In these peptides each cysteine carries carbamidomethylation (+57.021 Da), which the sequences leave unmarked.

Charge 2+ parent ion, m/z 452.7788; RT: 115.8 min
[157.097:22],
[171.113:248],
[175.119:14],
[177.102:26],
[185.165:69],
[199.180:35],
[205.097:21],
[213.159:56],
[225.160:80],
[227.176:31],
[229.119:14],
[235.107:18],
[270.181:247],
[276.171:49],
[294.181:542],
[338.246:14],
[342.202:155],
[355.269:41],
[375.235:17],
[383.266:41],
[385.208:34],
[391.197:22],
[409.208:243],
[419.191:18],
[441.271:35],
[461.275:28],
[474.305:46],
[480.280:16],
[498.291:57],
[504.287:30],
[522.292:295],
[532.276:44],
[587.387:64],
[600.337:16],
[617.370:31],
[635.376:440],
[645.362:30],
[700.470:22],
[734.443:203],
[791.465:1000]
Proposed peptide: IGVLLDFK 0.99
Modifications: none; Molecular formula: C44H73N9O11; Theoretical neutral mass: 903.5430 Da; Bonds covered: 6 of 7; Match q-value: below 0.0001; Protein match: Elongation factor Ts (tsf, O66930); Residues: 171-178; Species: Aquifex aeolicus
Peak labels: internal GV = 157.097 | b2+ = 171.113 | internal VL-CO = 185.165 | internal LL-CO = 199.180 | internal VL = 213.159 | internal LL = 227.176 | internal LD = 229.119 | b3+ = 270.181 | y2-H2O+ = 276.171 | y2+ = 294.181 | internal LLD = 342.202 | a4+ = 355.269 | b4+ = 383.266 | y3-H2O+ = 391.197 | y3+ = 409.208 | internal VLLD = 441.271 | y4+ = 522.292 | y5-H2O+ = 617.370 | y5+ = 635.376 | y6+ = 734.443 | y7+ = 791.465

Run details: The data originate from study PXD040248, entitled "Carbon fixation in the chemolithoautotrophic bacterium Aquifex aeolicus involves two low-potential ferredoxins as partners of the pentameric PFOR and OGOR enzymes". organism=Aquifex aeolicus. Digestion was done with trypsin. Measured on Q Exactive (HCD).